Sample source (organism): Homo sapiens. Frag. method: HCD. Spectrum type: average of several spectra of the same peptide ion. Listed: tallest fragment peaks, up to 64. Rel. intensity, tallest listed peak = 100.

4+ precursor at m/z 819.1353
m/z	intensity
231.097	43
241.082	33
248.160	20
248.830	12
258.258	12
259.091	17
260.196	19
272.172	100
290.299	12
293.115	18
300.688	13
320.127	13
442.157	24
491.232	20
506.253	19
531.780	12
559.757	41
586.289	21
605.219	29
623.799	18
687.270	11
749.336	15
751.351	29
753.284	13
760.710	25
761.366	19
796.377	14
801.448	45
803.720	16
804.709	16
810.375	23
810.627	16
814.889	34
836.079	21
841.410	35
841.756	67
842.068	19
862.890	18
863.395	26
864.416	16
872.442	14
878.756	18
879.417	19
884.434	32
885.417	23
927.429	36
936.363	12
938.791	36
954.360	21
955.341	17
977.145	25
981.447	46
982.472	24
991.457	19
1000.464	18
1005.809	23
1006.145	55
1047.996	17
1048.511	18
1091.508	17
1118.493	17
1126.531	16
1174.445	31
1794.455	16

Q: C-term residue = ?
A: Arginine (R)

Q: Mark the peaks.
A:
- 272.172: y2+ +PR
- 586.289: y5+ +QGE
- 810.375: y7+ +SH
- 981.447: y9+ +GN
- 491.232: y9++
- 1118.493: y10+ +H
- 559.757: y10++
- 623.799: y11++ +K
- 862.890: y14++ +WYE
- 927.429: y15++ +E
- 991.457: y16++ +K
- 1047.996: y17++ +I
- 760.710: y19+++ +GK
- 803.720: y20+++ +E
- 841.410: y21+++ +L
- 884.434: y22+++ +E
- 938.791: y23+++ +Y
- 1005.809: y25+++ +SN
- 259.091: b2+ +EE
- 982.472: y16-H2O++
- 241.082: b2-H2O+
- 442.157: b4-H2O+
- 605.219: b5-H2O+
- 231.097: a2+
- 814.889: precursor-NH3++++
- 293.115: int. YE
- 841.756: y21+++ 13C
- 863.395: y14++ 13C
- 1006.145: y25+++ 13C
- 1048.511: y17++ 13C

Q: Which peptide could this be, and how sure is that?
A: EESNYELEGKIKEWYEKHGNSHQGEPR [0.99]

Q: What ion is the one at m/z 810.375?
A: The peak at m/z 810.375 comes from y7+, that is, the last 7 residues (SHQGEPR), charge 1+.